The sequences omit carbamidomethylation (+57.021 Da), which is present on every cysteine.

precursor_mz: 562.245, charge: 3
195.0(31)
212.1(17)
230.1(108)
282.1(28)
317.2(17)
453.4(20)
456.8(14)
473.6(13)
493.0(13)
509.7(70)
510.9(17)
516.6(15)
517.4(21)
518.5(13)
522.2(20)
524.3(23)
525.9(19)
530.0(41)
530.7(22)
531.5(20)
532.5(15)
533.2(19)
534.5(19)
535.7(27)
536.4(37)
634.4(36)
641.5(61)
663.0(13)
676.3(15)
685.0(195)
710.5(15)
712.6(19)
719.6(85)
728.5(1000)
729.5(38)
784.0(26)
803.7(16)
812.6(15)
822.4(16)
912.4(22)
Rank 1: TQSSSCERDSPSTSR
Match confidence: 99%
Chemical formula: C62H105N23O30S
Explained intensity: 67%
Cleavages seen: 5 of 14
Precursor neutral mass: 1683.713 Da
Order not fixed by the main ion series: T1-Q2, S5-E7, R8-D9, S10-R15
Identified fragments: y13(2+) at 728.5 | y12(2+) at 685.0 | b2 at 230.1 | y13-18(2+) at 719.6 | y11(2+) at 641.5 | y6 at 634.4 | y8(2+) at 453.4

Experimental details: The study covers Mus musculus and Rattus norvegicus. The sample: material: brain membrane fraction; treatment: affinity purification with anti-NRX1A; method: Orbitrap Elite, CID top10. For digestion, trypsin was used. Fragment tolerance: 0.5 m/z.